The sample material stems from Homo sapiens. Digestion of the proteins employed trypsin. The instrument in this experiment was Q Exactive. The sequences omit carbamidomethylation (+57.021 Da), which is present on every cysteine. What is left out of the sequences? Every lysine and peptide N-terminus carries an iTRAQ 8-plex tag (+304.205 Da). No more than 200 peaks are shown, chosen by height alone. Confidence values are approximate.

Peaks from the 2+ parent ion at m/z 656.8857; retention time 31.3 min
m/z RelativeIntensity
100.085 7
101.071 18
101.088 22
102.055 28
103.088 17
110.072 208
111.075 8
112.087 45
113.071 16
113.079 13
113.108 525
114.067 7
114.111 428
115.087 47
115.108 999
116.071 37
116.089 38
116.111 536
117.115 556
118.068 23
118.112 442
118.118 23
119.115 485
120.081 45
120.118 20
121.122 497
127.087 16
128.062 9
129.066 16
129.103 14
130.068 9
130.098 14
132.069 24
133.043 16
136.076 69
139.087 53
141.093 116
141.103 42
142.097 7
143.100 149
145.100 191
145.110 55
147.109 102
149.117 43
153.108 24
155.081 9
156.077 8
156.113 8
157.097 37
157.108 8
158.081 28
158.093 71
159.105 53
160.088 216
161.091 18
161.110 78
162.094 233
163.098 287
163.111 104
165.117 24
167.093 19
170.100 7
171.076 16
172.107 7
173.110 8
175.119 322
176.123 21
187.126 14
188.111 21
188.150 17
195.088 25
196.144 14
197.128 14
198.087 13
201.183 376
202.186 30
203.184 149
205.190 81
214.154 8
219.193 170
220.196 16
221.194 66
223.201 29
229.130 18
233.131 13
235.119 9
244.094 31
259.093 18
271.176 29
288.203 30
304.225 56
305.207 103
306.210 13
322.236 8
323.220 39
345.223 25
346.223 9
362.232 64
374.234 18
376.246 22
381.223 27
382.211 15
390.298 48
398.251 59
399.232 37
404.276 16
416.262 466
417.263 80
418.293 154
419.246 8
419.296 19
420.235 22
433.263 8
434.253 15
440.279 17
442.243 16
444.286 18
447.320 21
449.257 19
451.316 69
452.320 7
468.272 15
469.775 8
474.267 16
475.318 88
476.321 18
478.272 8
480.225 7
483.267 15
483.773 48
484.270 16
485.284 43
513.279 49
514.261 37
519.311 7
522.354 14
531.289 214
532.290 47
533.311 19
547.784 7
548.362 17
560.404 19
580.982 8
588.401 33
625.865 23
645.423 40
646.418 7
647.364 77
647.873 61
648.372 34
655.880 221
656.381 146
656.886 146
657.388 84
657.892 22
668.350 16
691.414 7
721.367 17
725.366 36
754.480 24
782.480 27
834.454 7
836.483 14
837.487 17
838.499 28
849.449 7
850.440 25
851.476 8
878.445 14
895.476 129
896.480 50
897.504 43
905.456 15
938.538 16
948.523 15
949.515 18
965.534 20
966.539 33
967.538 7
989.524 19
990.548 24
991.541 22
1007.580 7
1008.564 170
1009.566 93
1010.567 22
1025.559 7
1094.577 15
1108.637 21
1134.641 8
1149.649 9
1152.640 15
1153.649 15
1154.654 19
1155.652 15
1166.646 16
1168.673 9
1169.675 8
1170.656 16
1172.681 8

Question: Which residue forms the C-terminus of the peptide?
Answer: Arginine, i.e. R.

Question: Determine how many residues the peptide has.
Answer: 9 residues in total.

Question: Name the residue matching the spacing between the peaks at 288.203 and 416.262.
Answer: Measured gap 128.059 versus residue mass 128.059: a match to glutamine (Q).

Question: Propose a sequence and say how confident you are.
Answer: LGLGHN[Deamidated]QIR, very strong, 99%

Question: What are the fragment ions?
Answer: y1 (175.119), y2 (288.203), y3 (416.262), y4 (531.289), y5 (668.350), y6 (725.366), y8 (895.476), b1 (418.293), b2 (475.318), b3 (588.401), b4 (645.423), b5 (782.480), b6 (897.504), b6^2+ (449.257), b7 (1025.559), y1-H2O (157.108), y1-NH3 (158.093), y2-NH3 (271.176), y3-H2O (398.251), y3-NH3 (399.232), y4-H2O (513.279), y4-NH3 (514.261), y8-NH3 (878.445), a1 (390.298), a2 (447.320), a3 (560.404), precursor^2+ (656.886), immonium Q (101.071), immonium H (110.072), immonium R-NH3 (112.087), reporter (113.108), reporter (114.111), reporter (115.108), reporter (116.111), reporter (117.115), reporter (118.112), reporter (118.118), reporter (119.115), reporter (120.118), reporter (121.122), immonium H isotope (111.075), y1 isotope (176.123), y3 isotope (417.263), b1 isotope (419.296), b2 isotope (476.321), y4 isotope (532.290), precursor^2+ isotope (657.388), precursor^2+ 2nd isotope (657.892), y8 isotope (896.480)

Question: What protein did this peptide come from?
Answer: Biglycan (BGN, P21810), residues 258 to 266.

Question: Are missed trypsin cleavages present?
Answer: Zero.

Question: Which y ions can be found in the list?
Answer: y1, y2, y3, y4, y5, y6 and y8.

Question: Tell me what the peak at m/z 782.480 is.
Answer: The m/z 782.480 peak is b5, meaning the first 5 residues (LGLGH), charge 1+.